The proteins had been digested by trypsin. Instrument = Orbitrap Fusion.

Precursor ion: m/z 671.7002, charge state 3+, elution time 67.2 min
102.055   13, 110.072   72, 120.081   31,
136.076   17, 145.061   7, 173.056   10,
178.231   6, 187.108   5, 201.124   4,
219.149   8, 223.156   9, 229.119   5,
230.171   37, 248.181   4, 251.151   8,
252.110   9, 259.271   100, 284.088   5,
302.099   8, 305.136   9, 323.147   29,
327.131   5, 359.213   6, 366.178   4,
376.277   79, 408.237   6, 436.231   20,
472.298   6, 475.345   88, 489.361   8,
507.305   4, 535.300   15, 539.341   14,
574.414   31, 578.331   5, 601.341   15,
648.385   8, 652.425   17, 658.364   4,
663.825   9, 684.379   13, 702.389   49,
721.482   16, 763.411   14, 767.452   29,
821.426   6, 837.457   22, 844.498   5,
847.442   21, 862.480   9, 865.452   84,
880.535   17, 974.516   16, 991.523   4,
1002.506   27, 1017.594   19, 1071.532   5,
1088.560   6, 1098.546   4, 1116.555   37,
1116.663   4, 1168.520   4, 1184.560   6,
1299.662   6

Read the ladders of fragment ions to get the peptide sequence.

Taking the precursor at m/z 671.7002 with its charge of 3+, we get a neutral mass of 2012.079 Da.

y series, C-terminal end first, starting from the mass of water plus a proton (19.018):
y1 376.277: +357.259 = K(+229.16)
y2 475.345: +99.068 = V
y3 574.414: +99.069 = V
y4 721.482: +147.068 = F
What remains between the final y ion and the whole peptide (MH+)? 1291.60 = an open gap

b ions read from the N-terminal end; the starting point is a proton (1.007):
b? 323.147: +322.140 = an open gap
b? 436.231: +113.084 = L/I
b? 535.300: +99.069 = V
b? 648.385: +113.085 = L/I
b? 763.411: +115.026 = D
b? 862.480: +99.069 = V
b? 991.523: +129.043 = E

Given the precursor mass, the b ion at 991.523 and the y ion at 721.482 break bonds that are 301.09 apart: possibly D + W (order not shown)

From these steps alone: [gap 322.140]LVLDVE[gap 301.09]FVVK[+229.1629]. Mass does not tell L from I, so L stands for either.

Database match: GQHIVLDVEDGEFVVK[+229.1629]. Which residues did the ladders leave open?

GQH accounts for the 322.140 gap (calc. 322.139).
DGE accounts for the 301.09 gap (calc. 301.091).
Calculated mass 2012.078 Da; observed 2012.079 Da.

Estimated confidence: 99%
Explained peaks:
| m/z | ion |
|---|---|
| 376.28 | y1 |
| 475.35 | y2 |
| 574.41 | y3 |
| 721.48 | y4 |
| 323.15 | b3 |
| 436.23 | b4 |
| 535.30 | b5 |
| 648.39 | b6 |
| 763.41 | b7 |
| 862.48 | b8 |
| 991.52 | b9 |
| 305.14 | b3-H2O |
| 408.24 | a4 |
| 507.31 | a5 |
| 284.09 | internal-EDG-H2O |
| 302.10 | internal-EDG |
| 102.06 | E immonium |
| 110.07 | H immonium |
| 120.08 | F immonium |
| 230.17 | cleaved tag |